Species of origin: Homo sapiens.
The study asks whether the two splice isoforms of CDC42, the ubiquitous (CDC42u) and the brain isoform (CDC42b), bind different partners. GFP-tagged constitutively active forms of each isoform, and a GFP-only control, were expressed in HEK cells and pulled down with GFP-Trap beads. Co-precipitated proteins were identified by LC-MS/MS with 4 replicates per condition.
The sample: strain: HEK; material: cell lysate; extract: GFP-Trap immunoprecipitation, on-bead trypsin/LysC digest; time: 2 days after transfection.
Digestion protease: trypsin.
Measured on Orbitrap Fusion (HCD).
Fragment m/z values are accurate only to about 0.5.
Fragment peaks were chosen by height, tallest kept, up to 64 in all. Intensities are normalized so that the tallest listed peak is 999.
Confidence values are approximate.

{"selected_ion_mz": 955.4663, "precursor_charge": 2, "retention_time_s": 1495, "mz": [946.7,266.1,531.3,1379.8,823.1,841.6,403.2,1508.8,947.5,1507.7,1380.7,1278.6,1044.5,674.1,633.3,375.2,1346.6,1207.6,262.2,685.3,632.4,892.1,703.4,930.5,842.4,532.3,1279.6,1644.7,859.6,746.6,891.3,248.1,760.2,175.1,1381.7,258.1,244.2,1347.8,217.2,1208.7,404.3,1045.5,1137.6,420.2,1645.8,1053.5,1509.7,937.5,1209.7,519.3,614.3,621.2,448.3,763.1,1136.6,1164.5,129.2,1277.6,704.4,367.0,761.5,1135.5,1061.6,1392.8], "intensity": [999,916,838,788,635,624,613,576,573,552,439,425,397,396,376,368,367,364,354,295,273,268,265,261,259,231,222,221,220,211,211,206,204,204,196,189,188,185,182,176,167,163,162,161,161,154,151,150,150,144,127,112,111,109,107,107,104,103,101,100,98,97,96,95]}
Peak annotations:
| m/z | ion |
|---|---|
| 175.1 | y1 +R |
| 262.2 | y2 +S |
| 448.3 | y4 +GE |
| 519.3 | y5 +A |
| 633.3 | y6 +N |
| 746.6 | y7 +L |
| 859.6 | y8 +L |
| 930.5 | y9 +A |
| 1044.5 | y10 +N |
| 1207.6 | y11 +Y |
| 1278.6 | y12 +A |
| 1379.8 | y13 +T |
| 1507.7 | y14 +Q |
| 1644.7 | y15 +H |
| 823.1 | y15++ |
| 129.2 | b2 +AG |
| 266.1 | b3 +H |
| 403.2 | b4 +H |
| 531.3 | b5 +Q |
| 632.4 | b6 +T |
| 703.4 | b7 +A |
| 1164.5 | b11 |
| 1277.6 | b12 +L |
| 244.2 | y2-H2O |
| 248.1 | b3-H2O |
| 614.3 | b6-H2O |
| 685.3 | b7-H2O |
| 375.2 | a4 |
| 1136.6 | a11 |
| 946.7 | precursor-H2O++ |
| 404.3 | b4 M+1 |
| 532.3 | b5 M+1 |
| 704.4 | b7 M+1 |
| 1045.5 | y10 M+1 |
| 1208.7 | y11 M+1 |
| 1279.6 | y12 M+1 |
| 1380.7 | y13 M+1 |
| 1508.8 | y14 M+1 |
| 1645.8 | y15 M+1 |
Best candidate: AGHHQTAYNALLNAGESR
Certainty: 99%
PTMs: none | Elemental formula: C80H124N28O27 | Monoisotopic mass: 1908.9191 Da | Precursor error: -0.5 ppm | Matched intensity: 71% | Source protein: Serine/threonine-protein kinase ATR (ATR, Q13535) | Residues: 1934-1951 | Protein's organism: Homo sapiens